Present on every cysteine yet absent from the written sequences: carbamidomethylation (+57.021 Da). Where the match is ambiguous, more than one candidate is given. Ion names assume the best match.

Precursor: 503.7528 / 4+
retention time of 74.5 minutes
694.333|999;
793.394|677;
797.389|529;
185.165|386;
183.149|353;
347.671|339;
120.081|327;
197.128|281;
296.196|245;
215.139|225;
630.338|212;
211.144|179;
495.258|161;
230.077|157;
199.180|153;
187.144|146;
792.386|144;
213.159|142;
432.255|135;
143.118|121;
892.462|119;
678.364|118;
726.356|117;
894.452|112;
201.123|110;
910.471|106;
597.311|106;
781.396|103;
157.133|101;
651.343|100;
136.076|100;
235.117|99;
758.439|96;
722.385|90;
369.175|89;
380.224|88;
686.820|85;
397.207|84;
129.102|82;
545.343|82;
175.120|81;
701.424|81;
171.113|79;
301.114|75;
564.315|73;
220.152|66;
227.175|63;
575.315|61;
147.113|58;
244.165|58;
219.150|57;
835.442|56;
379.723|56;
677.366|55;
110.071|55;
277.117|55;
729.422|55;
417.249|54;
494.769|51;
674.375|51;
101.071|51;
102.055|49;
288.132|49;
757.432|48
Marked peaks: y1 (147.113); y13++ (686.820); b2 (230.077); b3 (301.114); y1-H2O (129.102); immonium H (110.071); immonium F (120.081); immonium Y (136.076)
Putative peptide: DNAILIPHYFSGNSHAAGK - 60%
Precursor neutral mass: 2010.982 Da

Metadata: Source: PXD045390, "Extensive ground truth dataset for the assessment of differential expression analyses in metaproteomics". The proteins underwent trypsin digestion. Spectra from Orbitrap Exploris 480, fragmentation method HCD.